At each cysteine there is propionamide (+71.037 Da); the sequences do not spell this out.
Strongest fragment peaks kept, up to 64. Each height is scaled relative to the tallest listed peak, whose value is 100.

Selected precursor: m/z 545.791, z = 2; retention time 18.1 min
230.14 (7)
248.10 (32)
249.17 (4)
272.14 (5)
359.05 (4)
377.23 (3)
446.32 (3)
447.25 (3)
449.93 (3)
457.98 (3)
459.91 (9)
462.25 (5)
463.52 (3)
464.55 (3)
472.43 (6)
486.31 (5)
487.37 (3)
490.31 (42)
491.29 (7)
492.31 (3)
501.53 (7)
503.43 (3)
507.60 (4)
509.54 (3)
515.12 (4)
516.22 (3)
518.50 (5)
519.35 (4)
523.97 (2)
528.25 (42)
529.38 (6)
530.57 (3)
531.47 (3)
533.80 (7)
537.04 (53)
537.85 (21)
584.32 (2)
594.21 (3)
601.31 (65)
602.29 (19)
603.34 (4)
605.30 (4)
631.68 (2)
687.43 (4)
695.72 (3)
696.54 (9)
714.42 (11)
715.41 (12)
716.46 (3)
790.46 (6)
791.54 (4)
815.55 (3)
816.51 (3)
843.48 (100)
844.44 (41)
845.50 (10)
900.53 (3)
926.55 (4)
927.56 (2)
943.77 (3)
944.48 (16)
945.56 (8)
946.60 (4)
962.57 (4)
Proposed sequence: RLSEDLETK - high, 99%
Formula: C45H79N13O18; Monoisotopic mass: 1089.5666 Da; Matched intensity: 62%; Backbone bonds with an ion: 5 of 8; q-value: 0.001; Neutral mass: 1089.567 Da; Order taken from the database: R1-E4
What each peak is:
b7: 843.48
b5: 601.31
p-H2O^2: 537.04
y4: 490.31
b7 isotope: 844.44
y2: 248.10
b5 isotope: 602.29
b8: 944.48
b6: 714.42
b8 isotope: 945.56
y4 isotope: 491.29
y2-H2O: 230.14
b4: 486.31
y5: 605.30
b8-H2O: 926.55
y3: 377.23
b5-NH3: 584.32

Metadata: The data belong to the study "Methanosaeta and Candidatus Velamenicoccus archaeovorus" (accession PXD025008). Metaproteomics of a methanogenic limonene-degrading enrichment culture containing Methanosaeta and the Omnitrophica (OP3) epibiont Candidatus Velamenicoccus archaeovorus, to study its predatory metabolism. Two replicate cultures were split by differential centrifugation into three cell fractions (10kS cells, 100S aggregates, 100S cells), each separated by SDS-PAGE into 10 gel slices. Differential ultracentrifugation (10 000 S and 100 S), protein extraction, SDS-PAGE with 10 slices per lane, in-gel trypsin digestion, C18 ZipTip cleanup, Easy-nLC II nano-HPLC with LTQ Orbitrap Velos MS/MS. Recorded for this sample: run type: fraction series; organism: Methanosaeta and Candidatus Velamenicoccus archaeovorus (enrichment culture); material: cells; medium: methanogenic medium with limonene as carbon source; extract: 10 000 S pellet (10kS cells); fraction: gel slice 10. Proteins were proteolysed with trypsin. Peptides were fragmented with CID and the spectra were recorded on LTQ Orbitrap Velos. Fragment m/z values are accurate only to about 0.5.